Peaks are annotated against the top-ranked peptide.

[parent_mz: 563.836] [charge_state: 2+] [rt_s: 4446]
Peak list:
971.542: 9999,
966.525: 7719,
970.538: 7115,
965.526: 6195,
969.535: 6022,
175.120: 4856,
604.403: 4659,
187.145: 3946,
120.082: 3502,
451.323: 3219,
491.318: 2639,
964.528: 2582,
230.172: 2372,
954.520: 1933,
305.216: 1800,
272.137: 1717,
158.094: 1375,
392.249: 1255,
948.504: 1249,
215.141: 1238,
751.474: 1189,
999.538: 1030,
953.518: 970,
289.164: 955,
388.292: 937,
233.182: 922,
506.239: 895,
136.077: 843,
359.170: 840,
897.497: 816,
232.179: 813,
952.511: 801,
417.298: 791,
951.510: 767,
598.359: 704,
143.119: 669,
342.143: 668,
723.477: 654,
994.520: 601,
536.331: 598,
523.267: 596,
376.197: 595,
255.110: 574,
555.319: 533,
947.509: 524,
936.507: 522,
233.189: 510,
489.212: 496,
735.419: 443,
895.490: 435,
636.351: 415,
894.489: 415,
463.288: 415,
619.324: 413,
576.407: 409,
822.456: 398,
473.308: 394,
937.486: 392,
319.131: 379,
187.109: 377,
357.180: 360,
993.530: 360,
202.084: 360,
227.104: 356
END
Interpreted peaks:
| m/z | ion |
|---|---|
| 175.120 | y1 |
| 604.403 | b3 |
| 120.082 | immonium F |
| 491.318 | b2 |
| 305.216 | whole tag |
| 272.137 | y2-NH3 |
| 158.094 | y1-NH3 |
| 392.249 | b1 |
| 751.474 | b4 |
| 289.164 | y2 |
| 506.239 | y4-NH3 |
| 359.170 | y3-NH3 |
| 723.477 | a4 |
| 523.267 | y4 |
| 376.197 | y3 |
| 555.319 | p-NH3++ |
| 735.419 | y6 |
| 636.351 | y5 |
| 619.324 | y5-NH3 |
| 576.407 | a3 |
| 473.308 | b2-H2O |
Interpretation: (+304.21)-SVLFSNR
Match confidence: very high, 99%
Modified residues: a TMTpro tag on the N-terminus; Chemical formula: C44[13C]7H84N12[15N]2O14; Theoretical neutral mass: 1125.6467 Da; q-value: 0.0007; Organism: Mus musculus

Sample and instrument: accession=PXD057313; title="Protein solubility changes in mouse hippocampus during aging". Organism of origin: Mus musculus. Recorded for this sample: run type: fraction series; material: hippocampus; fraction: 7. Proteins were proteolysed with trypsin. Instrument: Orbitrap Exploris 480, HCD.